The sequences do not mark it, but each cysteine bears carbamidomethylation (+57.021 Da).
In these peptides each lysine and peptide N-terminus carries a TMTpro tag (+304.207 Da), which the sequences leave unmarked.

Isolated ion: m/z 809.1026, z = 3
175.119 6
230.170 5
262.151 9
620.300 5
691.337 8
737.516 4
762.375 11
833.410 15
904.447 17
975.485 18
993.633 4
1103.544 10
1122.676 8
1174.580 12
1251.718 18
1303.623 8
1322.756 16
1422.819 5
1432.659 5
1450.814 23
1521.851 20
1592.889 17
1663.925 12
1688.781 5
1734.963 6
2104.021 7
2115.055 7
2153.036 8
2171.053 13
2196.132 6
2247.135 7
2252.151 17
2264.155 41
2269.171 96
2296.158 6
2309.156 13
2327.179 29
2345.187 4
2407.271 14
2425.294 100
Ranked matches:
1. KQQEEAQAAAAAASAESR, probability 99%
PTMs: only the fixed ones | Molecular formula: C88[13C]14H171N27[15N]4O36 | Monoisotopic mass: 2424.2854 Da | Precursor mass error: +0.2 ppm | Cleavages seen: 13 of 17 | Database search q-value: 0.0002 | Observed mass: 2424.286 Da
Ions assigned:
175.119 6 y1
230.170 5 ?
262.151 9 y2
620.300 5 y6
691.337 8 y7
737.516 4 b1
762.375 11 y8
833.410 15 y9
904.447 17 y10
975.485 18 y11
993.633 4 b3
1103.544 10 y12
1122.676 8 b4
1174.580 12 y13
1251.718 18 b5
1303.623 8 y14
1322.756 16 b6
1422.819 5 a7
1432.659 5 y15
1450.814 23 b7
1521.851 20 b8
1592.889 17 b9
1663.925 12 b10
1688.781 5 y17
1734.963 6 b11
2104.021 7 ?
2115.055 7 ?
2153.036 8 ?
2171.053 13 ?
2196.132 6 ?
2247.135 7 ?
2252.151 17 ?
2264.155 41 ?
2269.171 96 ?
2296.158 6 ?
2309.156 13 ?
2327.179 29 ?
2345.187 4 ?
2407.271 14 ?
2425.294 100 precursor

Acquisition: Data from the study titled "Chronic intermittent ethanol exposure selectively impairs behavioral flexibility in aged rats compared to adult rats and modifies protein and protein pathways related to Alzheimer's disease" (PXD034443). Sample source (organism): Rattus norvegicus. Sample details: material: hippocampus; time: young adult (8 weeks old at start); tmt mix: ethanol gavage and water gavage rats; fraction: 21. enzyme=trypsin. Instrument | Q Exactive HF.